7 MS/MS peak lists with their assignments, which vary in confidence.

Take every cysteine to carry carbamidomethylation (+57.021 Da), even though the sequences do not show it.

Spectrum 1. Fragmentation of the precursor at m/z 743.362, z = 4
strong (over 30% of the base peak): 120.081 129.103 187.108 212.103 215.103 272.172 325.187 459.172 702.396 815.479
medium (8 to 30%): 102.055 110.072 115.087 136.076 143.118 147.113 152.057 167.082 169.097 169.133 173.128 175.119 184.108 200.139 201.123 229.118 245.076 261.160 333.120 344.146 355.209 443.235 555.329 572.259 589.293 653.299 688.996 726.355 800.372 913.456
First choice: VAPNIITVS[+79.9663]PDSEAKVELGQDHVEGER as its M+1 isotope - very low, 35%; VAPNIIT[+79.9663]VSPDSEAKVELGQDHVEGER as its M+1 isotope - very low, 5%; VAPNIITVSPDS[+79.9663]EAKVELGQDHVEGER as its M+1 isotope - very low, 5%
Interpreted peaks (first sequence):
* 102.06 = imm(E)
* 110.07 = imm(H)
* 143.12 = a2
* 175.12 = y1
* 572.26 = y5-NH3
* 589.29 = y5
* 726.36 = y6

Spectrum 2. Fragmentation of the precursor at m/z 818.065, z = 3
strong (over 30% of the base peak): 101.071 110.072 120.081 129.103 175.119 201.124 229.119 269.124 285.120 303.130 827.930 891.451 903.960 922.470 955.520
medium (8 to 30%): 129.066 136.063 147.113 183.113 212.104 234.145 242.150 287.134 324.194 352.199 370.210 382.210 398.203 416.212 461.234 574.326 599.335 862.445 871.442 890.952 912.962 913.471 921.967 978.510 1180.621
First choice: SSQILTS[+79.9663]PSAAMPSARPLSWQR as its M+1 isotope - low, 55%; SSQILT[+79.9663]SPSAAMPSARPLSWQR as its M+1 isotope - very low, 15%; SS[+79.9663]QILTSPSAAMPSARPLSWQR as its M+1 isotope - very low, 10%; S[+79.9663]SQILTSPSAAMPSARPLSWQR as its M+1 isotope - very low, 5%
Interpreted peaks (first sequence):
* 101.07 = imm(Q)
* 175.12 = y1
* 285.12 = b3-H2O
* 303.13 = b3
* 398.20 = b4-H2O
* 416.21 = b4
* 599.34 = y10++
* 827.93 = y15++
* 862.45 = y16-H3PO4++
* 912.96 = y17-H3PO4++
* 913.47 = y17-H3PO4++ isotope
* 1180.62 = y10-NH3

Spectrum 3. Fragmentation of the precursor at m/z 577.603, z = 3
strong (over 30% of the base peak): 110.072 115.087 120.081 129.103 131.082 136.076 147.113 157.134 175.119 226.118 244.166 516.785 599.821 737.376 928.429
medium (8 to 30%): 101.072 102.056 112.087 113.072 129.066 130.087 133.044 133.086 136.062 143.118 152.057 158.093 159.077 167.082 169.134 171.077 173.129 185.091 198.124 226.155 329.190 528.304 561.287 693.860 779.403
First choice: ASSSTPS[+79.9663]PRPSSVFSR as its M+1 isotope - low, 60%
Interpreted peaks:
* 112.09 = imm(R-NH3)
* 120.08 = imm(F)
* 131.08 = a2
* 158.09 = y1-NH3
* 159.08 = b2
* 175.12 = y1
* 516.79 = y9++
* 599.82 = y11-H3PO4++
* 693.86 = y13-H3PO4++
* 737.38 = y14-H3PO4++
* 779.40 = y7

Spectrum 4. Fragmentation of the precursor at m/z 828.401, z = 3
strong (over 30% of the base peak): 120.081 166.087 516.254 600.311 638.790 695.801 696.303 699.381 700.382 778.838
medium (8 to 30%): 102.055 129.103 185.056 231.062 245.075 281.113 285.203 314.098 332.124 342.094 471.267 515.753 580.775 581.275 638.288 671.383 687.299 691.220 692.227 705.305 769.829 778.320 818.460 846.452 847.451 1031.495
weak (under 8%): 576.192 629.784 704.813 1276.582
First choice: S[+79.9663]ANLSTTPPTGSEEVLSLEQTIK as its M+1 isotope - very low, 15%; SANLSTT[+79.9663]PPTGSEEVLSLEQTIK as its M+1 isotope - very low, 10%; SANLS[+79.9663]TTPPTGSEEVLSLEQTIK as its M+1 isotope - very low, 5%
Interpreted peaks (first sequence):
* 102.06 = imm(E)
* 129.10 = y1-H2O
* 818.46 = y7

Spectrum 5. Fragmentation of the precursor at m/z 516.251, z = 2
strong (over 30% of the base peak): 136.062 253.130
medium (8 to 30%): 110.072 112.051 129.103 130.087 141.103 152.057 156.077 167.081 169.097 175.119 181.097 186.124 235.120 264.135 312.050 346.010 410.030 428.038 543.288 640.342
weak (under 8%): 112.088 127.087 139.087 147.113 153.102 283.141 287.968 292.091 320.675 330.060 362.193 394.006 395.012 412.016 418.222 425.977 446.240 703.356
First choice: LPT[+79.9663]PPPSSR - fairly high, 90%
PTMs: phosphorylation on T3
Bond coverage: 4 of 8
Residues whose order the peaks leave open: L1-T3, P6-S8
Interpreted peaks:
* 112.09 = imm(R-NH3)
* 175.12 = y1
* 320.68 = y6++
* 362.19 = y7-H3PO4++
* 446.24 = y4
* 543.29 = y5
* 640.34 = y6

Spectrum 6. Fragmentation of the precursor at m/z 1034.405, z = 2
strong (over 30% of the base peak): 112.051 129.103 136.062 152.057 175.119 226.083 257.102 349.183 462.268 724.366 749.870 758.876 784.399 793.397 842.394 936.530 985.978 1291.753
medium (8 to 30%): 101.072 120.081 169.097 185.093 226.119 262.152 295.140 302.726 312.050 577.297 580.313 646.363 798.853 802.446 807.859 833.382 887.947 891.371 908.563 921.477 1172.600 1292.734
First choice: TS[+79.9663]PS[+79.9663]QTSSIKS[+79.9663]FDLSSR - very low, 15%; T[+79.9663]S[+79.9663]PSQTSSIKS[+79.9663]FDLSSR - very low, 10%; TS[+79.9663]PSQTSS[+79.9663]IKS[+79.9663]FDLSSR - very low, 10%; TS[+79.9663]PSQT[+79.9663]SSIKS[+79.9663]FDLSSR - very low, 10%
Interpreted peaks (first sequence):
* 101.07 = imm(Q)
* 120.08 = imm(F)
* 175.12 = y1
* 262.15 = y2
* 349.18 = y3
* 462.27 = y4
* 577.30 = y5
* 724.37 = y6
* 793.40 = y7-H3PO4
* 891.37 = y7
* 921.48 = y8-H3PO4

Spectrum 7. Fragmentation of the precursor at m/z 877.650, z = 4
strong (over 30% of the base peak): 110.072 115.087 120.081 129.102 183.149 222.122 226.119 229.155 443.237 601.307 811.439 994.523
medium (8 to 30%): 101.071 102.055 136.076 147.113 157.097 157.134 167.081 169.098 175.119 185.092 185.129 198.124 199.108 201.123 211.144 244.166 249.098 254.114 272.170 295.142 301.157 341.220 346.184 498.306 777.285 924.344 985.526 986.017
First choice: GNS[+79.9663]M[+15.9949]SSGSAFPSSPQPTTASNSPFHHTLVHTIK as its M+2 isotope - very low, 15%; GNSM[+15.9949]S[+79.9663]SGSAFPSSPQPTTASNSPFHHTLVHTIK as its M+2 isotope - very low, 15%; GNSM[+15.9949]SSGSAFPSS[+79.9663]PQPTTASNSPFHHTLVHTIK as its M+2 isotope - very low, 10%; GNSM[+15.9949]SS[+79.9663]GSAFPSSPQPTTASNSPFHHTLVHTIK as its M+2 isotope - very low, 10%
Interpreted peaks (first sequence):
* 101.07 = imm(Q)
* 110.07 = imm(H)
* 120.08 = imm(F)
* 129.10 = y1-H2O
* 147.11 = y1
* 498.31 = y4
* 777.29 = b9-H3PO4
* 924.34 = b10-H3PO4
* 985.53 = y18-H2O++
* 986.02 = y18-NH3++
* 994.52 = y18++

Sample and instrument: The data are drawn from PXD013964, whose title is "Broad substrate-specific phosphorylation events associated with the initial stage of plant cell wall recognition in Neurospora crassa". This sample is of Neurospora crassa origin. Protease for the digest: trypsin. Source instrument: Q Exactive.